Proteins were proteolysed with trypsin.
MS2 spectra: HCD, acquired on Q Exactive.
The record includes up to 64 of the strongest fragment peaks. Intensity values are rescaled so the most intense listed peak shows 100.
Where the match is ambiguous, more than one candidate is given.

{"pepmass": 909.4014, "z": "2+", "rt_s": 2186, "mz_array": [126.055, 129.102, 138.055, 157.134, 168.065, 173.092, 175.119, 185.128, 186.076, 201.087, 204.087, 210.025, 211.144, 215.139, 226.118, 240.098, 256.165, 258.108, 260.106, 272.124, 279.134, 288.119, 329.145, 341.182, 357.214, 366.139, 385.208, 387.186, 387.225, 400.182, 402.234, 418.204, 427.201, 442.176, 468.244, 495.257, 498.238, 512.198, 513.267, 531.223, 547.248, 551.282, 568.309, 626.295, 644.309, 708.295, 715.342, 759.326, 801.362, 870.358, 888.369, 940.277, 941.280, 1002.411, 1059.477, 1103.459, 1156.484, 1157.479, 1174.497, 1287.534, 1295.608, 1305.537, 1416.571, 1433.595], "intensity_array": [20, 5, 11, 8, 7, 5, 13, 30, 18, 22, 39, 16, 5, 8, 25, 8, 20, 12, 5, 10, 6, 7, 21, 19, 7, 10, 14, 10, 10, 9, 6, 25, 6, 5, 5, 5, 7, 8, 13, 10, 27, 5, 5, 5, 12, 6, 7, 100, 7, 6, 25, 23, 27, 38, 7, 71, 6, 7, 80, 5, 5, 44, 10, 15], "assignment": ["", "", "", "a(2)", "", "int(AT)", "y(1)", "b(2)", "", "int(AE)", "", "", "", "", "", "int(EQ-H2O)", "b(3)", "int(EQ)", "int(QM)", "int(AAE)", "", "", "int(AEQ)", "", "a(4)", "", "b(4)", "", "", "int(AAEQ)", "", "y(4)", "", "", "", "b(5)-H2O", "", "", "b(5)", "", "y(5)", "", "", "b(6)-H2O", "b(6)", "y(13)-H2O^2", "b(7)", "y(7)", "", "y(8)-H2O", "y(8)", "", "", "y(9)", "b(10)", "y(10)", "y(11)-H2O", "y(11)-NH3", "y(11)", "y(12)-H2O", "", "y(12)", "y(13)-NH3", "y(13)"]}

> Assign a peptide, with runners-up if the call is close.
LAAEQMATNEPDEGGER (99%)

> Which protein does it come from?
3-hydroxyacyl-CoA dehydrogenase (PLOB_00042895, A0ABN8N372), residues 169 to 185.

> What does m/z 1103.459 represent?
The peak at m/z 1103.459 is assigned to y(10), which represents the last 10 residues (TNEPDEGGER), charge 1+.

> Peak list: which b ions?
b2, b3, b4, b5, b6, b7 and b10.